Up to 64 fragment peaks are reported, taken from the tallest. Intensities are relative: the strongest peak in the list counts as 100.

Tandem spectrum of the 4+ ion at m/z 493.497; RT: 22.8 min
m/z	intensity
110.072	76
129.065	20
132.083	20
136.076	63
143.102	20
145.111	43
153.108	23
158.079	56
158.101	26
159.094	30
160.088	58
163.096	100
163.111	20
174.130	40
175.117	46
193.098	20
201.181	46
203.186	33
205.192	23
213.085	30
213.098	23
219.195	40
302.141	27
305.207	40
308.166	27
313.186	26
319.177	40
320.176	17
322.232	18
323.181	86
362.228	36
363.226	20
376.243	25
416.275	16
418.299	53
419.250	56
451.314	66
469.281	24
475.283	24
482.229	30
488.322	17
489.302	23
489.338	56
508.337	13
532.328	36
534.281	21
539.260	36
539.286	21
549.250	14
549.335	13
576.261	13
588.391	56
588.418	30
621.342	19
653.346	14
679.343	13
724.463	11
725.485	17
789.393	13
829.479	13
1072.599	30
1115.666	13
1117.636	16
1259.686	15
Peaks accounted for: [(175.117, "y1"), (319.177, "y3"), (160.088, "y3++"), (482.229, "y4"), (539.260, "y5"), (418.299, "b1"), (489.338, "b2"), (588.391, "b3"), (469.281, "b6++"), (302.141, "y3-NH3"), (110.072, "immonium H"), (136.076, "immonium Y")]
Peptide: (itraq8)-IAVHPDYQGM(ox)GYGSR
ID confidence: 0.99
Mods: an iTRAQ 8-plex tag on the N-terminus and oxidation on M10; Chemical formula: C79[13C]7H131N24[15N]O26S; Monoisotopic mass: 1969.9623 Da; Matched intensity: 28%; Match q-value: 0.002; Source protein: RNA cytidine acetyltransferase (NAT10, A0ABI7Z4R4); Position in protein: 629-643; Species: Felis catus; Stretches of unproven order: H4-D6, Y7-M10, G13-S14

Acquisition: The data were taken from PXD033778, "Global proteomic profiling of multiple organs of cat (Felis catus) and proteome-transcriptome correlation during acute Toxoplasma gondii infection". Sample source (organism): Felis catus. Experimental condition: time: 7 days post-infection. Peptides were generated by digestion with trypsin. The instrument in this experiment was TripleTOF 5600.